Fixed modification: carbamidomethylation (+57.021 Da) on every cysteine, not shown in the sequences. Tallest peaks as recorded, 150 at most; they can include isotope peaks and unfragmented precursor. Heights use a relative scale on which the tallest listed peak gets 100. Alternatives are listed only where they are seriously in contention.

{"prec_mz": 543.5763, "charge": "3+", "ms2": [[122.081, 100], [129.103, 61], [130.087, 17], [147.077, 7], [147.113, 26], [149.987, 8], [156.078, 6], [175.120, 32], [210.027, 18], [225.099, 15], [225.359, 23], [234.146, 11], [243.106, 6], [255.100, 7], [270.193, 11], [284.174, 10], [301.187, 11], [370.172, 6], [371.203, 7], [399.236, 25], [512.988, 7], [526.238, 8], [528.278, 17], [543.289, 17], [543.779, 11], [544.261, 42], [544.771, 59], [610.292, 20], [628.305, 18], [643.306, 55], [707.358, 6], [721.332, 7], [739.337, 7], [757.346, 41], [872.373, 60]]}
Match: RLEEDNDEEQSHK
Reliability: 0.99
Mods: none; Chemical formula: C64H101N21O29; Calculated monoisotopic mass: 1627.7074 Da; Error: -0.2 ppm; Explained intensity: 51%; Observed mass: 1627.707 Da; Order taken from the database: R1-L2, E9-Q10
Peaks accounted for:
m/z 129.103: y1-H2O
m/z 130.087: y1-NH3
m/z 147.113: y1
m/z 225.099: int SH
m/z 270.193: b2
m/z 284.174: y2
m/z 370.172: b6-H2O^2+
m/z 371.203: y3
m/z 399.236: b3
m/z 528.278: b4
m/z 610.292: y5-H2O
m/z 628.305: y5
m/z 643.306: b5
m/z 739.337: b6-H2O
m/z 757.346: b6
m/z 872.373: b7

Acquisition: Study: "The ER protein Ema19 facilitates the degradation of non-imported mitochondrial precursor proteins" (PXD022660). Species in the dataset: Chlamydomonas reinhardtii and Saccharomyces cerevisiae. Sample details: material: cell lysate; medium: full medium with 2% glucose; extract: GFP-Trap co-immunoprecipitation, on-bead tryptic digest. Digestion: trypsin. Tandem mass spectra were obtained on Q Exactive HF. These are deconvoluted peaks, so an ion of higher charge, the precursor included, can appear at its 1+ m/z.